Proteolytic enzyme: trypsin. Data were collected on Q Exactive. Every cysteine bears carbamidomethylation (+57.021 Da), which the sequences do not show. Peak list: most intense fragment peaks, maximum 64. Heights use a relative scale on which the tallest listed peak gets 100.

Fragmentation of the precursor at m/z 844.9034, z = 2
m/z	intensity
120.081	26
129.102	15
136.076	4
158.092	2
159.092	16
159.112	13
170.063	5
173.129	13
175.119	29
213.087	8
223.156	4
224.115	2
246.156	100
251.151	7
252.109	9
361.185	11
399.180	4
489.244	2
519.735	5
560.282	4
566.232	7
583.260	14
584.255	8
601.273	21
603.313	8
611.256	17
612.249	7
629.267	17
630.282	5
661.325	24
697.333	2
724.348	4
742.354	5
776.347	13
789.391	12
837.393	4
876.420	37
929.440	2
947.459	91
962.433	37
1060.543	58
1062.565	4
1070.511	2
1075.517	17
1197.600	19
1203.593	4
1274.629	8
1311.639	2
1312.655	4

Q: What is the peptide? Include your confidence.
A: ETFNHLASWLEDAR, 99%

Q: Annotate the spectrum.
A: 120.081 Imm-F; 158.092 y1-NH3; 159.092 Imm-W; 175.119 y1; 213.087 b2-H2O; 223.156 int(HL-CO); 224.115 int(NH-CO); 246.156 y2; 251.151 int(HL); 252.109 int(NH); 361.185 y3; 399.180 int(FNH); 601.273 a5; 603.313 y5; 611.256 b5-H2O; 612.249 b5-NH3; 629.267 b5; 724.348 b6-H2O; 742.354 b6; 789.391 y6; 876.420 y7; 929.440 y8-H2O; 947.459 y8; 1060.543 y9; 1197.600 y10; 1311.639 y11